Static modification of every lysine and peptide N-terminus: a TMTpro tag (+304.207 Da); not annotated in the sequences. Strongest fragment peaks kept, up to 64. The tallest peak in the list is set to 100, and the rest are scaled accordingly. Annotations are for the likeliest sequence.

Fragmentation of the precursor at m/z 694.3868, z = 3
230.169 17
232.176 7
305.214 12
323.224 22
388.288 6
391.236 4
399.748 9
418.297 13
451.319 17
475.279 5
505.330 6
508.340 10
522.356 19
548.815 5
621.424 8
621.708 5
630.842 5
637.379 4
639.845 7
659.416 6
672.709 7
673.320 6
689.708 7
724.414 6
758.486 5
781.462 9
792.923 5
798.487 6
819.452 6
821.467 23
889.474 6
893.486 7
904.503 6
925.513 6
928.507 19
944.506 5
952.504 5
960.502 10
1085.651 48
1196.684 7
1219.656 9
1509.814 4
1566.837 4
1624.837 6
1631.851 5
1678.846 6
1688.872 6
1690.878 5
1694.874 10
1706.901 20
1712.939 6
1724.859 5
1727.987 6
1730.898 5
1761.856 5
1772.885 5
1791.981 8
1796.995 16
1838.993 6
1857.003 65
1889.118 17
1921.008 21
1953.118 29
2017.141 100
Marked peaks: 451.32 y1, 508.34 y2, 637.38 y3, 724.41 y4, 821.47 y5, 418.30 b1, 505.33 b2, 798.49 b4, 399.75 b4²⁺, 630.84 b8²⁺, 904.50 y6-CH4SO, 1219.66 y9-CH4SO, 781.46 b4-NH3, 391.24 b4-NH3²⁺, 475.28 b6-NH3²⁺, 548.82 b7-NH3²⁺, 1196.68 b8-CH4SO, 1509.81 b11-CH4SO, 1566.84 b12-CH4SO, 305.21 cleaved tag
First choice: LSHRPAFM(+15.99)PSEGK
Assignment confidence: near certain
Calculated monoisotopic mass: 2080.1385 Da; Bonds covered: 8 of 12; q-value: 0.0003; Protein match: Alpha-actinin-3 (Actn3, O88990); Position in protein: 360-372

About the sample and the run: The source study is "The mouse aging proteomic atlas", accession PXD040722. The origin of the sample is Mus musculus. Experimental condition: strain: C57BL/6J; genotype: wild type; mixed in run: ages 6, 15, 24 and 30 months. The proteins underwent trypsin digestion. Note that the instrument was Orbitrap Fusion Lumos.